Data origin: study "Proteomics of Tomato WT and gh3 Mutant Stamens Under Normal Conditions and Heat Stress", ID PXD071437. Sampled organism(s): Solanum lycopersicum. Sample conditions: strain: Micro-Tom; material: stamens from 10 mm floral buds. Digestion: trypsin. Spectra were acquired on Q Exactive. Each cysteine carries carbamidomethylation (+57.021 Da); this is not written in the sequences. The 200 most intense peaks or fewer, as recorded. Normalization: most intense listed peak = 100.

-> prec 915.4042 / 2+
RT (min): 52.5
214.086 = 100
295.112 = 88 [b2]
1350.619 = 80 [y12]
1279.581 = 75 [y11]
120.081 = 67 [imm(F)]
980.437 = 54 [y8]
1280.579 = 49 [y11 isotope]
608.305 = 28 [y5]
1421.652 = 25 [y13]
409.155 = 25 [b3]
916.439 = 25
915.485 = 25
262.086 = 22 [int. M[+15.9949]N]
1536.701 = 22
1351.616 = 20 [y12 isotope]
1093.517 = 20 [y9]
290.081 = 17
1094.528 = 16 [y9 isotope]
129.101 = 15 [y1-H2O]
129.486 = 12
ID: FM[+15.9949]NAAGEIDEQGQEFK
Probability: 0.90
Calculated mass: 1828.7938 Da
Precursor error: +0.0 ppm
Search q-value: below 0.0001
Protein match: Uncharacterized protein (LOC101262367, A0A3Q7IJG3)
Protein's organism: Solanum lycopersicum